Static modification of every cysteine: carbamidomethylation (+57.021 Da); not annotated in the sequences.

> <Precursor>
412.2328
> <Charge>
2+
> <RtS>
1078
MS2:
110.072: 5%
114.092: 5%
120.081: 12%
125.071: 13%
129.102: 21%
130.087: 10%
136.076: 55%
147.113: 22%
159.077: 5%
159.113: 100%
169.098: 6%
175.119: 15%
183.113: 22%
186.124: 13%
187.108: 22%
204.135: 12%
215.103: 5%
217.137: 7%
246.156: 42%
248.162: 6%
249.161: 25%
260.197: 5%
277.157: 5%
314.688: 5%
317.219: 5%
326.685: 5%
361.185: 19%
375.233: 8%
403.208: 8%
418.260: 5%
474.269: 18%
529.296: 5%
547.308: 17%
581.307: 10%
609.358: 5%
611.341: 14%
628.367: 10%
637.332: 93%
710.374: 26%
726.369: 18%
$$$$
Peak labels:
129.102 → y1-H2O
130.087 → y1-NH3
136.076 → immonium Y
147.113 → y1
186.124 → y2-H2O
187.108 → y2-NH3
204.135 → y2
249.161 → a2
277.157 → b2
317.219 → y3
529.296 → y5-H2O
547.308 → y5
710.374 → y6
Leading candidate: IYETLGK [0.99]
Modifications: none | Formula: C38H62N8O12 | Intensity explained: 34% | Bonds covered: 5 of 6 | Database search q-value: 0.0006 | Protein match: Unconventional myosin-VIIa (Myo7a, P97479) | Location: 1074-1080 | Residues whose order the peaks leave open: E3-T4

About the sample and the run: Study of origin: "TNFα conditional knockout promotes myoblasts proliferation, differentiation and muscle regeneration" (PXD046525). Sample from Mus musculus. The protease here was trypsin. Fragmentation by HCD; spectra measured on Orbitrap Exploris 480.